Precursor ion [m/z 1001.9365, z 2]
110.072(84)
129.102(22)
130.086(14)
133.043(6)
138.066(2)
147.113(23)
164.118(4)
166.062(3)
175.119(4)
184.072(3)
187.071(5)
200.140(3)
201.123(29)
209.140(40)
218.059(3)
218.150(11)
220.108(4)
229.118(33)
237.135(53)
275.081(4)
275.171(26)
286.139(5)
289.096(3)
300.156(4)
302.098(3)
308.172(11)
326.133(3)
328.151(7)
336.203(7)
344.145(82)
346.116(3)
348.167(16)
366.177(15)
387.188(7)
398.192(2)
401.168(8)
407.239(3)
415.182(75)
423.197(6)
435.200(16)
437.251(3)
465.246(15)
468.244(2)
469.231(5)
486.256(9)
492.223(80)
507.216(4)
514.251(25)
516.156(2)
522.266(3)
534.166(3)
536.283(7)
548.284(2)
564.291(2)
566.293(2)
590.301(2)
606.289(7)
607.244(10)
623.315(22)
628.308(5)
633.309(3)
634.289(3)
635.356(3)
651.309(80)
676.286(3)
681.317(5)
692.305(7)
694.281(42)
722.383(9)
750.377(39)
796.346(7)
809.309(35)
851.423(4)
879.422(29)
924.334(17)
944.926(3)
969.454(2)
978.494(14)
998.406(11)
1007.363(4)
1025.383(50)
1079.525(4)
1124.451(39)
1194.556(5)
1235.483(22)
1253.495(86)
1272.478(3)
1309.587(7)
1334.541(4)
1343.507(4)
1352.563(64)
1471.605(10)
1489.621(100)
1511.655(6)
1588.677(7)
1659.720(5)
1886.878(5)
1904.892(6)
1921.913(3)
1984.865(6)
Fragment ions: y_1 +K 147.113, y_2 +A 218.150, y_3 +G 275.171, y_4 +C(+57.02) 435.200, y_5 +G 492.223, y_6 +D 607.244, y_7 +S 694.281, y_8 +D 809.309, y_9 +D 924.334, y_10 +T 1025.383, y_11 +V 1124.451, y_12 +E 1253.495, y_13 +V 1352.563, y_14 +H 1489.621, y_15 +V 1588.677, y_16 +A 1659.720, b_2 +DL 229.118, b_3 +D 344.145, b_4 +A 415.182, b_5 +V 514.251, b_6 +H 651.309, b_7 +V 750.377, b_8 +E 879.422, b_9 +V 978.494, b_11 +TD 1194.556, b_12 +D 1309.587, b_14 +SD 1511.655, y_1-H2O 129.102, y_1-NH3 130.086, y_2-H2O 200.140, y_12-H2O 1235.483, y_13-H2O 1334.541, y_14-H2O 1471.605, b_3-H2O 326.133, a_2 201.123, a_4 387.188, a_5 486.256, a_6 623.315, a_7 722.383, a_8 851.423, internal DA 187.071, internal VH-CO 209.140, internal GC(+57.02) 218.059, internal VH 237.135, internal GC(+57.02)G 275.081, internal DAV 286.139, internal C(+57.02)GA 289.096, internal LDA 300.156, internal AVH 308.172, internal VHV 336.203, internal GC(+57.02)GA 346.116, internal HVE-H2O 348.167, internal HVE 366.177, internal AVHV 407.239, internal DAVH 423.197, internal VHVE 465.246, immonium H 110.072, immonium C(cam) 133.043
Proposed sequence: DLDAVHVEVTDDSDGC(+57.02)GAK (99%)
PTMs: carbamidomethylation on C16
Chemical formula: C80H127N23O35S
Calculated monoisotopic mass: 2001.8586 Da
Explained intensity: 89%
Bond coverage: 17 of 18
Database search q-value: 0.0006
Taxon: Spodoptera frugiperda
Observed mass: 2001.858 Da
Residues the ladder does not order: D1-L2

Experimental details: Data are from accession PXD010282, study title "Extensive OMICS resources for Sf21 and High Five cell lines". Species listed for the study: Spodoptera frugiperda and Trichoplusia ni. The protease here was trypsin. Multiply charged fragments may be listed at their singly charged m/z, since the data were charge-deconvoluted.